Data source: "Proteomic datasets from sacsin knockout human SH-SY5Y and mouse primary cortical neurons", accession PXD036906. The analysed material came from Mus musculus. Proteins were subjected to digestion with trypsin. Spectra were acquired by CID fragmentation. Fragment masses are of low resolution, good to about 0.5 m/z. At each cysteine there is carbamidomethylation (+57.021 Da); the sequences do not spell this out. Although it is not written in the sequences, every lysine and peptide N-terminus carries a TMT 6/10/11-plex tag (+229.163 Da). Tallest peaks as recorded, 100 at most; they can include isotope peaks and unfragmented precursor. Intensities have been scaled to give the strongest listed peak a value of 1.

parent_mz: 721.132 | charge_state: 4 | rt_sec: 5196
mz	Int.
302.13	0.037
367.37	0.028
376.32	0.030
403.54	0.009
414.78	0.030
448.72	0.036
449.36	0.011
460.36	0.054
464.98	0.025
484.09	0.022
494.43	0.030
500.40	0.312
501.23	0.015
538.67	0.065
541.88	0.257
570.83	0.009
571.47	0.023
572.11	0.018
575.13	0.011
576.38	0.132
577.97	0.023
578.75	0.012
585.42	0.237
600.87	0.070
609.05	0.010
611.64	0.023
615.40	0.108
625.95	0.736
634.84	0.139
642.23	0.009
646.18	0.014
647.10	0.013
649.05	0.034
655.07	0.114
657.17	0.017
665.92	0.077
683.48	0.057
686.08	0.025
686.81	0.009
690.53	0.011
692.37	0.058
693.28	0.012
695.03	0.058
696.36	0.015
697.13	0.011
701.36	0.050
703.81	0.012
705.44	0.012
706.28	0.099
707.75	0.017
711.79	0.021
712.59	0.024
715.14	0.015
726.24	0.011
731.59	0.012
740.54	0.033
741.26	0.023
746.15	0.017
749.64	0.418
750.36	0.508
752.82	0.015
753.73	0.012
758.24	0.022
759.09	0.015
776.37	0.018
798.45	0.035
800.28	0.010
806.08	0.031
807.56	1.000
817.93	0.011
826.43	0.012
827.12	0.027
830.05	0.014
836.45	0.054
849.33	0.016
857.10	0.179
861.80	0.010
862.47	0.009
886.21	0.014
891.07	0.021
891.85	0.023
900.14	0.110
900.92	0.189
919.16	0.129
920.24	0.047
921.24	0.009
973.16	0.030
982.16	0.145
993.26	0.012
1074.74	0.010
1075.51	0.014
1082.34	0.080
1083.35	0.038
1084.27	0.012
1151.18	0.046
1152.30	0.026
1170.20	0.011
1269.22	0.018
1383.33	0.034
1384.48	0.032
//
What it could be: {"WTECLYSVDPATFDAYKK": "very strong"}
Modified residues: only the fixed ones | Formula: C125[13C]12H204N25[15N]3O37S | Monoisotopic mass: 2880.4977 Da | Share of listed intensity explained: 51% | Cleavages seen: 9 of 17 | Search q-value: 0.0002 | Precursor neutral mass: 2880.499 Da | Residues the ladder does not order: W1-C4, Y6-S7, A11-T12, F13-D14, Y16-K18
Fragment matches: 448.72 y3++; 484.09 y4++; 615.40 y6++; 701.36 y8++; 750.36 y9++; 500.40 y9+++; 807.56 y10++; 857.10 y11++; 982.16 y13++; 655.07 y13+++; 806.08 b4; 919.16 b5; 585.42 b7++; 634.84 b8++; 1383.33 b9; 541.88 y5++ or b6++; 900.14 b13++ or y12++; 920.24 b5 13C; 1384.48 b9 13C